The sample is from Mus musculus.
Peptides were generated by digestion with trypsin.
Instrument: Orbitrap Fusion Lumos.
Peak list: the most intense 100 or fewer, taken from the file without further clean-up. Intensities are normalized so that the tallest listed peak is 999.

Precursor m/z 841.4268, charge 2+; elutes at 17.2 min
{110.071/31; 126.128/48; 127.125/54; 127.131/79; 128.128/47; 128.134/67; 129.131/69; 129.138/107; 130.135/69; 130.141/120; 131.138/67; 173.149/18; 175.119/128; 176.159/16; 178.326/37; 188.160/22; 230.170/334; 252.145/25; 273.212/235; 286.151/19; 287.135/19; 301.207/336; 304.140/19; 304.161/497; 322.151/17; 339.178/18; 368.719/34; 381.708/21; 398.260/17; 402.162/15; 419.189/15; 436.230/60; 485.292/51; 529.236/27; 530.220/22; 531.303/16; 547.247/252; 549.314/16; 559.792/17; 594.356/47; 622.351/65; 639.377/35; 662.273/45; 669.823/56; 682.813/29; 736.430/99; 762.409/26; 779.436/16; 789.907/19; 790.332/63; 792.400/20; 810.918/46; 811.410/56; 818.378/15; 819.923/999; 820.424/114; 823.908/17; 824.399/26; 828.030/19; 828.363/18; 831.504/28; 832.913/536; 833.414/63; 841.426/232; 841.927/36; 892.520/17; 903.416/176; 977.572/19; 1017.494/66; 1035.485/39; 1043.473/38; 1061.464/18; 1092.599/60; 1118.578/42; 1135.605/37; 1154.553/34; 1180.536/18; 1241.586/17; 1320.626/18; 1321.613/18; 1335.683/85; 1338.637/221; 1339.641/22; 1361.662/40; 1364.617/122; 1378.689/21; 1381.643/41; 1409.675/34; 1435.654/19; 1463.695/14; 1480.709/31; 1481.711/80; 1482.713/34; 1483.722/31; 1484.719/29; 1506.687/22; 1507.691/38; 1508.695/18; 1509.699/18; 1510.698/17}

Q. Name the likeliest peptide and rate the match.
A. [+229.1629]-APSHR[+0.9840]LQDQDER
How sure: good, 90%

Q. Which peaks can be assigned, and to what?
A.
* 110.071 = imm(H)
* 126.128 = reporter
* 127.125 = reporter
* 127.131 = reporter
* 128.128 = reporter
* 128.134 = reporter
* 129.131 = reporter
* 129.138 = reporter
* 130.135 = reporter
* 130.141 = reporter
* 131.138 = reporter
* 175.119 = y1
* 230.170 = whole tag
* 273.212 = a1
* 286.151 = y2-H2O
* 287.135 = y2-NH3
* 301.207 = b1
* 304.140 = int(PSH-H2O)
* 304.161 = y2
* 322.151 = int(PSH)
* 398.260 = b2
* 402.162 = y3-NH3
* 419.189 = y3
* 485.292 = b3
* 529.236 = y4-H2O
* 530.220 = y4-NH3
* 547.247 = y4
* 559.792 = b8-NH3++
* 594.356 = a4
* 622.351 = b4
* 662.273 = y5
* 682.813 = y11-NH3++
* 762.409 = b5-NH3
* 779.436 = b5
* 790.332 = y6
* 832.913 = precursor-NH3++
* 833.414 = precursor-NH3++ isotope
* 841.426 = precursor++
* 841.927 = precursor++ isotope
* 892.520 = b6
* 903.416 = y7
* 1043.473 = y8-NH3
* 1118.578 = b8-NH3
* 1135.605 = b8
* 1180.536 = y9-NH3
* 1361.662 = b10-NH3
* 1364.617 = y11-NH3
* 1378.689 = b10
* 1381.643 = y11

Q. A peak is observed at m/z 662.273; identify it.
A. m/z 662.273 is y5: the last 5 residues (DQDER), charge 1+.

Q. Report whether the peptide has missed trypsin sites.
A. No missed sites.

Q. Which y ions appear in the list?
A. y1, y2, y3, y4, y5, y6, y7 and y11.

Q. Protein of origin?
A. Histidine-rich calcium-binding protein (Hrc, Q9WVE4), residues 481 to 492.